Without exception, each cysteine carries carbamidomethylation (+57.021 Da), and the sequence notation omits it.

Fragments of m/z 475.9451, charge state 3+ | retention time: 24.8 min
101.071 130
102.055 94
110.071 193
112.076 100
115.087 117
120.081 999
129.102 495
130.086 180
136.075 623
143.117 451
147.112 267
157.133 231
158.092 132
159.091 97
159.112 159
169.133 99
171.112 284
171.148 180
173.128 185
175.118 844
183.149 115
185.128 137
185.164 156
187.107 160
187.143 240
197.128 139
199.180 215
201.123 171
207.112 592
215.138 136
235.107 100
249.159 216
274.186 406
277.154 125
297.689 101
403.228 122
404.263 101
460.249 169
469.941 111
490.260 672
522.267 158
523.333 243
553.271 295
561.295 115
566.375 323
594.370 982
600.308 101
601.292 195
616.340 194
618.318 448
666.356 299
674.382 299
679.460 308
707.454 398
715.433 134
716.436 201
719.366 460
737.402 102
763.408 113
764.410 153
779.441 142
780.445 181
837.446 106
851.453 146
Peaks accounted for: 175.118 -> y1, 274.186 -> y2, 403.228 -> y3, 490.260 -> y4, 618.318 -> y5, 719.366 -> y6, 523.333 -> b5, 594.370 -> b6, 297.689 -> b6++, 707.454 -> b7, 158.092 -> y1-NH3, 600.308 -> y5-H2O, 601.292 -> y5-NH3, 120.081 -> b2-NH3++, 566.375 -> a6, 679.460 -> a7, 469.941 -> prec-H2O+++, 101.071 -> imm. Q, 102.055 -> imm. E
Candidates, best first:
1. VRLPGALTQSEVR [0.99]
Modifications: none | Monoisotopic mass: 1424.8100 Da | Bond coverage: 8 of 12 | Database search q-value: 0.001 | Residues the ladder does not order: V1-G5

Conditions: Digest: trypsin.